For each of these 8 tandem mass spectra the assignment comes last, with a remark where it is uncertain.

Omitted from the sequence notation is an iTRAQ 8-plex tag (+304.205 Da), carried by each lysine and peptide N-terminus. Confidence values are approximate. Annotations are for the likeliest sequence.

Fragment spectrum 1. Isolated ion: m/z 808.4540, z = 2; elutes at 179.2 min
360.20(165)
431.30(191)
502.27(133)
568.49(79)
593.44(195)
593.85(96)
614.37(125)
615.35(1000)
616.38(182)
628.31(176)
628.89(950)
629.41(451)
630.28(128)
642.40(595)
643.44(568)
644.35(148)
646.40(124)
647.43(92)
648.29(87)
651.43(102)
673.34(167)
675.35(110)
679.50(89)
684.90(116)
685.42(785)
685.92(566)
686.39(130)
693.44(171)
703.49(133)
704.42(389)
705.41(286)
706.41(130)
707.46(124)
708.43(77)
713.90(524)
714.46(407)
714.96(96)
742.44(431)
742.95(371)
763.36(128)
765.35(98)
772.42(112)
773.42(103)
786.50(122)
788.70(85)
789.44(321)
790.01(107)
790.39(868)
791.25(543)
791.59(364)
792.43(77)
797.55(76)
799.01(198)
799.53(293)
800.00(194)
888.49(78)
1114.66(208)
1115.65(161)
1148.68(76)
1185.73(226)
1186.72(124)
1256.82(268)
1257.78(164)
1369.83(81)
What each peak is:
360.20: y4+
431.30: y5+
502.27: y6+
615.35: y7+
616.38: y7+ isotope
799.53: precursor-H2O++
888.49: b5+
1114.66: b7+
1115.65: b7+ isotope
1148.68: y12+
1185.73: b8+
1186.72: b8+ isotope
1256.82: b9+
1257.78: b9+ isotope
1369.83: b10+
Best match: YVASYLLAALGGN (confidence 0.90)

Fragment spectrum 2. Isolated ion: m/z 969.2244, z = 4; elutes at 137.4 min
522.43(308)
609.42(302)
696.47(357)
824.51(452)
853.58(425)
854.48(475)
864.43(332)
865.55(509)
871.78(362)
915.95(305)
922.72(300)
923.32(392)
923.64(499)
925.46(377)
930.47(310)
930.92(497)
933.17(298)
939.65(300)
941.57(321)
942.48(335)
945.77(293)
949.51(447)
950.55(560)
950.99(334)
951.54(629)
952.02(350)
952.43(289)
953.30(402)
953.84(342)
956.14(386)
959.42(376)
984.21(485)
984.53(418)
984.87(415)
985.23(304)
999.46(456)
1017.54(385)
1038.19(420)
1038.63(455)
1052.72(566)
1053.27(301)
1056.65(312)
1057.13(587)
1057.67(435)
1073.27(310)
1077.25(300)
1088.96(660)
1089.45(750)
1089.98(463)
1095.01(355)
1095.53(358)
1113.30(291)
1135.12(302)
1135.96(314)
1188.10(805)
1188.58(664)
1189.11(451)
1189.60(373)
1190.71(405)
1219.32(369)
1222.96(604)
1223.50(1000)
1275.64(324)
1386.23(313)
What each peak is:
522.43: y2+
609.42: y3+
696.47: y4+
824.51: y5+
864.43: y14++
923.64: y6+
1052.72: y7+
1188.58: b17++
1275.64: b19++
Best match: DIEN[Deamidated]QYETQITQIEHEVSSSGQEVQSSAK (confidence 0.25) or DIENQYETQ[Deamidated]ITQIEHEVSSSGQEVQSSAK (confidence 0.20) or DIENQYETQITQ[Deamidated]IEHEVSSSGQEVQSSAK (confidence 0.20) or DIENQ[Deamidated]YETQITQIEHEVSSSGQEVQSSAK (confidence 0.15)
These differ only in where the modification sits.

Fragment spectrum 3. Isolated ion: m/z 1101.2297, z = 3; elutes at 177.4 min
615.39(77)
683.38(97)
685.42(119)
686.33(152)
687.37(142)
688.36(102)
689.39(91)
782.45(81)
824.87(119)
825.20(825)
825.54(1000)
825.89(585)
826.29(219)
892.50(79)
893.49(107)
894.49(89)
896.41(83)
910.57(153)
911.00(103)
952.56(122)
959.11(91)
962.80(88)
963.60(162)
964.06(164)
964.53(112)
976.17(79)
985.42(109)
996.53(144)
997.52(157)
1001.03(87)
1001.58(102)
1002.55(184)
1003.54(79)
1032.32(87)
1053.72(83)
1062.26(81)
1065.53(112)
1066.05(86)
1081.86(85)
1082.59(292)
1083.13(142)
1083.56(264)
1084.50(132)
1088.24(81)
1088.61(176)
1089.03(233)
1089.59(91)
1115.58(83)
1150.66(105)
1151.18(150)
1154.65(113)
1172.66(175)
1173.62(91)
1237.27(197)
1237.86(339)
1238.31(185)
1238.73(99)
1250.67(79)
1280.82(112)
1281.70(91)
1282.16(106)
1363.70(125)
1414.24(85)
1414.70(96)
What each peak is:
985.42: y8-NH3+
1001.03: b16++
1002.55: y8+
1003.54: y8+ isotope
1065.53: b17++
1115.58: y9+
1150.66: b19++ or b9-NH3+
1172.66: y10+
1173.62: y10+ isotope
1280.82: b10+
Best match: TLSSSTQASIEIDSLYEGIDFYTSITR (confidence 0.60)

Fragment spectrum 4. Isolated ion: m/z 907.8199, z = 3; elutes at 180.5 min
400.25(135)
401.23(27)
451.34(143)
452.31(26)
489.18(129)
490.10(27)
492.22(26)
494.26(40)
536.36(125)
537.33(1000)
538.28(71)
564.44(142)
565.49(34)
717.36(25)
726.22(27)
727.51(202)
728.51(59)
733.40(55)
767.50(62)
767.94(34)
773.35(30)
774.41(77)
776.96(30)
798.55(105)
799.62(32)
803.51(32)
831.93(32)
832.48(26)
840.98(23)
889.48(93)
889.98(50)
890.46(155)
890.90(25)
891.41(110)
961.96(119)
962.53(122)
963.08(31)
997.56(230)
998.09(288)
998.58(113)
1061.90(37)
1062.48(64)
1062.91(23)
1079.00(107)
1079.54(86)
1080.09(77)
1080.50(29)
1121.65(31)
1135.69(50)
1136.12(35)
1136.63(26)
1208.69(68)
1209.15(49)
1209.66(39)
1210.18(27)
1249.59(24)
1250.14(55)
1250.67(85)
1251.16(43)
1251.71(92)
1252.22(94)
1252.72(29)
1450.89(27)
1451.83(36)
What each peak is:
400.25: y4++
451.34: y1+
452.31: y1+ isotope
564.44: y2+
565.49: y2+ isotope
727.51: y3+
728.51: y3+ isotope
733.40: b4+
767.50: b11-H2O++
798.55: y4+
799.62: y4+ isotope
831.93: b12-H2O++
840.98: b12++
961.96: b14++
997.56: b15++
1079.00: b16++
1121.65: b7+
1135.69: b17++
1250.67: b8+
1450.89: b10+
Best match: ADLEM[Oxidation]QIESLTEELAYLK via the M+1 peak (confidence 0.85)

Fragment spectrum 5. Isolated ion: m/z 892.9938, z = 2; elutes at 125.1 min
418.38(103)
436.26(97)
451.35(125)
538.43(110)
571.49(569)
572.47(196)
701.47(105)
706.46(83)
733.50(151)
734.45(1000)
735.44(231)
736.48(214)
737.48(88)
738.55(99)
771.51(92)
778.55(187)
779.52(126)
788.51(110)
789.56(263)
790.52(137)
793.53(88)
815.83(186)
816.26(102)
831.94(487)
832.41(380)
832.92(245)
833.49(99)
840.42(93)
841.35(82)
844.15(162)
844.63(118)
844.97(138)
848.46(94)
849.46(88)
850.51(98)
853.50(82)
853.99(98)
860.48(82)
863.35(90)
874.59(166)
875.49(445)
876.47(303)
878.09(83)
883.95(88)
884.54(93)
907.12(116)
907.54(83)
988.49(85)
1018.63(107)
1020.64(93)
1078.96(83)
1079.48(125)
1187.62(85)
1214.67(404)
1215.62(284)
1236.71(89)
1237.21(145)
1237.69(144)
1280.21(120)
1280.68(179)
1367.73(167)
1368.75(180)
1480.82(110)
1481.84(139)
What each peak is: -
Best match: unassigned

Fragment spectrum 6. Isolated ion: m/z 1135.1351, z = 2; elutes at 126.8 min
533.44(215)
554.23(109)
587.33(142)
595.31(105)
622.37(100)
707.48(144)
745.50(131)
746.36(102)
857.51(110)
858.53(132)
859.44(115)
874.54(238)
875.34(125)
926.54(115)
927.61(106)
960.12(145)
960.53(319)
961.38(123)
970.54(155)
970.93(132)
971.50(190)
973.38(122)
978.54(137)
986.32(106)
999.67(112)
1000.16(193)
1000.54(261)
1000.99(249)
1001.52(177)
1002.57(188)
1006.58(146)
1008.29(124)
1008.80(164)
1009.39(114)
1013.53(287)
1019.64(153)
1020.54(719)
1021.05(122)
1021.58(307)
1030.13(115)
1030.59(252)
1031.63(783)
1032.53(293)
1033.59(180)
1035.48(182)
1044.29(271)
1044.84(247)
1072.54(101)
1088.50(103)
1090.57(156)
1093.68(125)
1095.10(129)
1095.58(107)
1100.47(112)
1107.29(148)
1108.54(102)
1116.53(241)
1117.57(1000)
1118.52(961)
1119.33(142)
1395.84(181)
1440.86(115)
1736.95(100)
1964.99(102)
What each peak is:
533.44: b2+
707.48: y4+
745.50: b4+
874.54: b5+
875.34: b5+ isotope
926.54: y14++
1095.58: y7+
1395.84: y10+
1736.95: y13+
Best match: IDVLEGNEQFINAAK (confidence 0.70)

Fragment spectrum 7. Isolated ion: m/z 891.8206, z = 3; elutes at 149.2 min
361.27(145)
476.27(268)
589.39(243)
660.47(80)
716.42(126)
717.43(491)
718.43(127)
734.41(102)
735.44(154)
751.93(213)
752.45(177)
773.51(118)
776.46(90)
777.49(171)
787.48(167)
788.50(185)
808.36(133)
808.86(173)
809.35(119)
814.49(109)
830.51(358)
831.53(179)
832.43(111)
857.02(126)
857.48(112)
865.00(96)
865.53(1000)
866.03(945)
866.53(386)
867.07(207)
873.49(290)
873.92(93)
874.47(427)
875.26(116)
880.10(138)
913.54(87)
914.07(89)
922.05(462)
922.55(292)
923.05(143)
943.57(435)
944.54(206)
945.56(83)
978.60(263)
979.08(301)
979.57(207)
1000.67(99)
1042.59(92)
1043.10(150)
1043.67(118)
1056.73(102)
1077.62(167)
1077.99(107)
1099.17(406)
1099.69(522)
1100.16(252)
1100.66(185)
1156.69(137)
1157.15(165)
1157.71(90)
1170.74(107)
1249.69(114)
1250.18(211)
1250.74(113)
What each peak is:
361.27: y3+
476.27: y4+
589.39: y5+
660.47: b3+
716.42: b10++
717.43: y6+
718.43: y6+ isotope
751.93: b11++
773.51: b4+
830.51: y7+
831.53: y7+ isotope
865.53: b13++
922.05: b14++
943.57: y8+
944.54: y8+ isotope
978.60: b15++
1000.67: b6+
1042.59: b16++
1056.73: y9+
1099.17: b17++
1156.69: b18++
1170.74: y10+
1249.69: b20++
Best match: NQILNLTTDNANILLQIDN[Deamidated]AR via the M+1 peak (confidence 0.85)

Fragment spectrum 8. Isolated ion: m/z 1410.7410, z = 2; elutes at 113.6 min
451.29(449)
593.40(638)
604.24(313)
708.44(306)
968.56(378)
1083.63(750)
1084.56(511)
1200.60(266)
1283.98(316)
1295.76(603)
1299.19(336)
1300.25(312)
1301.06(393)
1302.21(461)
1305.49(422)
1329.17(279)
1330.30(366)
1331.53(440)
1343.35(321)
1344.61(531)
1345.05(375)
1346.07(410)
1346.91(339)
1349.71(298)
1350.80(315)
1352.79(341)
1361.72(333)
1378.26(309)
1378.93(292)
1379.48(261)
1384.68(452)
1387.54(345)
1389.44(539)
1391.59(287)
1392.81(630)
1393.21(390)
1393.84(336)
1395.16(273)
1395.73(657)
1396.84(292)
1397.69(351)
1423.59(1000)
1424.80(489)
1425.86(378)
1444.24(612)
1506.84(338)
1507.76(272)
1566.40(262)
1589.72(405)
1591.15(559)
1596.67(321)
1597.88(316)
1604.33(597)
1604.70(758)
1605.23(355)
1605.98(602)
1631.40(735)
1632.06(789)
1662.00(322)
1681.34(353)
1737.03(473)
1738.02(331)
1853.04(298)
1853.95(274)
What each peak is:
451.29: y1+
593.40: y3+
708.44: y4+
968.56: y6+ or b6+
1083.63: b7+
1084.56: b7+ isotope
1295.76: b9+
1853.04: y14+ or b14+
Best match: LGEHNIDVLEGNEQFIN[Deamidated]AAK (confidence 0.60)

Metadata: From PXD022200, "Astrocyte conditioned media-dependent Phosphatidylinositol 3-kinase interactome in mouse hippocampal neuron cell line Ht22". The sample analysed here came from Mus musculus. Sample details: strain: Ht22; material: cells; extract: PI3K p85 immunoprecipitate; mixed channels: astrocyte conditioned media x3, cell-free media x3, blocking-peptide negative control. The sample was digested using trypsin. These are CID spectra acquired on Orbitrap Fusion. Low-resolution MS/MS; allow 0.5 m/z on fragment masses.